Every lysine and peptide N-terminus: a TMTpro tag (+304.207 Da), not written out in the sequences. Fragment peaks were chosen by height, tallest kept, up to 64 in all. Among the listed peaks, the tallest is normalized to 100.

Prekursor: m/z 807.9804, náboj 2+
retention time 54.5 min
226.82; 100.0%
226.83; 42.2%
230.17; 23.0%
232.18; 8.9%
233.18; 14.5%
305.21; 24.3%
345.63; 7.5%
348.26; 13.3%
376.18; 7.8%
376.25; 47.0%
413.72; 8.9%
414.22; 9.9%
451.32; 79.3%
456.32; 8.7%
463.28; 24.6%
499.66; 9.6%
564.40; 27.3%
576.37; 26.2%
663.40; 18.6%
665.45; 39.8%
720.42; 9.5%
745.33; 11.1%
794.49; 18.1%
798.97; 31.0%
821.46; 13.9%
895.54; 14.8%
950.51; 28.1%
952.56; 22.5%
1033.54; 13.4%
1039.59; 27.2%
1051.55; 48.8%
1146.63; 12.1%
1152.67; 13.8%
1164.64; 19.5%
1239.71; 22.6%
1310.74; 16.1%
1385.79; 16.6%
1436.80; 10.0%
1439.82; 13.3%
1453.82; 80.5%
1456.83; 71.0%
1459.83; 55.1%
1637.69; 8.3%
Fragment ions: whole tag 305.21 | a(1) 348.26 | b(1) 376.25 | y(1) 451.32 | b(2) 463.28 | y(2) 564.40 | b(3) 576.37 | b(4) 663.40 | y(3) 665.45 | b(5) 720.42 | y(4) 794.49 | precursor-H2O(2+) 798.97 | b(6) 821.46 | y(5) 895.54 | b(7) 950.51 | y(6) 952.56 | b(8)-H2O 1033.54 | y(7) 1039.59 | b(8) 1051.55 | b(9)-H2O 1146.63 | y(8) 1152.67 | b(9) 1164.64 | y(9) 1239.71
Best candidate: ASLSGTQ[Deamidated]TIK 0.99
Molecular formula: C58[13C]14H125N13[15N]4O23
Calculated monoisotopic mass: 1613.9485 Da
Precursor error: -1.4 ppm
Intensity explained: 53%
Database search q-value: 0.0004
Precursor neutral mass: 1613.946 Da

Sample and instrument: Digest: trypsin. Measured on Orbitrap Fusion Lumos.